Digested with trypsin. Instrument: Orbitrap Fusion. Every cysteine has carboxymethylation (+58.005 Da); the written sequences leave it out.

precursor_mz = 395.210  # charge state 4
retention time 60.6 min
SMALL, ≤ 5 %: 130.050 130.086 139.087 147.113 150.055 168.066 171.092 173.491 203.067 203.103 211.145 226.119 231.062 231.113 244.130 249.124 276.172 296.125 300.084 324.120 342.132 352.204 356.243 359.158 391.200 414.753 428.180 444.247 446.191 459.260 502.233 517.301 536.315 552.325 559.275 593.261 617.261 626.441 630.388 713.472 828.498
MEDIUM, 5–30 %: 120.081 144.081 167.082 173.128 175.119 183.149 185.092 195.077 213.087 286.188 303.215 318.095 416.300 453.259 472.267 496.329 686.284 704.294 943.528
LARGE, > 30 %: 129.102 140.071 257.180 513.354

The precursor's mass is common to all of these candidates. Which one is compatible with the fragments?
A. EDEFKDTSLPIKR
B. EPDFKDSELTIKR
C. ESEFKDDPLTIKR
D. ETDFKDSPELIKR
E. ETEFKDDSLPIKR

E. Counting the matched b and y ions gives 7 for A, 4 for B, 3 for C, 3 for D and 12 for E.

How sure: 99%
Ion assignments: 120.081: imm(F) | 175.119: y1 | 183.149: internal LP-CO | 203.067: internal DS | 203.103: a2 | 211.145: internal LP | 213.087: b2-H2O | 231.062: internal DD | 244.130: internal KD | 257.180: y4++ | 276.172: internal FK | 286.188: y2-NH3 | 300.084: internal DDS-H2O | 303.215: y2 | 318.095: internal DDS | 342.132: b3-H2O | 359.158: internal KDD | 391.200: internal FKD | 414.753: y7++ | 416.300: y3 | 446.191: internal KDDS | 472.267: y8++ | 496.329: y4-NH3 | 513.354: y4 | 536.315: y9++ | 626.441: y5 | 713.472: y6 | 828.498: y7 | 943.528: y8